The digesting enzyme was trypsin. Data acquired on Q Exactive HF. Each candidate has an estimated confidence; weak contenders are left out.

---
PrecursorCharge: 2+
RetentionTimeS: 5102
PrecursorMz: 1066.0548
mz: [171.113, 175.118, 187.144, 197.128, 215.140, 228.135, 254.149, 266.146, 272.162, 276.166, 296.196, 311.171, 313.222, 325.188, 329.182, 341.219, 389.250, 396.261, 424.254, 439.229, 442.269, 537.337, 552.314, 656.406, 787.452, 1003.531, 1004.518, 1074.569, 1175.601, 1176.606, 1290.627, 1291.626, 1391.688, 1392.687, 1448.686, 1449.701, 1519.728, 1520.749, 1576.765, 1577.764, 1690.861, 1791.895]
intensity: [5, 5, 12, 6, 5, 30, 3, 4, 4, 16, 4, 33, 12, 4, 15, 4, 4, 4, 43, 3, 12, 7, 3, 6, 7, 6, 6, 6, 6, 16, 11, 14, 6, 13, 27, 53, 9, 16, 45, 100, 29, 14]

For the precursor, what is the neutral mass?
Computed: 2130.095 Da. Method: (m/z − 1.00728) × 2.

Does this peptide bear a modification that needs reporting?
Nope.

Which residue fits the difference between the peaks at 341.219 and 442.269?
It works out to 101.050, which fits threonine (T) (residue mass 101.048).

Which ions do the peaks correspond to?
175.12 [y1 +R] | 276.17 [y2 +T] | 389.25 [y3 +I] | 656.41 [y6 +GPL] | 787.45 [y7 +M] | 1003.53 [y9 +SE] | 1074.57 [y10 +A] | 1175.60 [y11 +T] | 1290.63 [y12 +D] | 1391.69 [y13 +T] | 1448.69 [y14 +G] | 1519.73 [y15 +A] | 1576.77 [y16 +G] | 171.11 [b2 +IG] | 228.14 [b3 +G] | 341.22 [b4 +L] | 442.27 [b5 +T] | 424.25 [b5-H2O] | 537.34 [b6-H2O] | 313.22 [a4] | 187.14 [LT-CO internal] | 197.13 [LT-H2O internal] | 215.14 [LT internal] | 254.15 [GLT-H2O internal] | 272.16 [GLT internal] | 329.18 [GGLT internal] | 1291.63 [y12 isotope]

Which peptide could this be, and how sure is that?
  IGGLTIGAGTDTASEMGPLITR | firm

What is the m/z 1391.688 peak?
That's y13 at m/z 1391.688, in other words the last 13 residues (TDTASEMGPLITR), charge 1+.

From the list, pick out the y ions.
y1, y2, y3, y6, y7, y9, y10, y11, y12, y13, y14, y15 and y16.

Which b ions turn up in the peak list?
b2, b3, b4 and b5.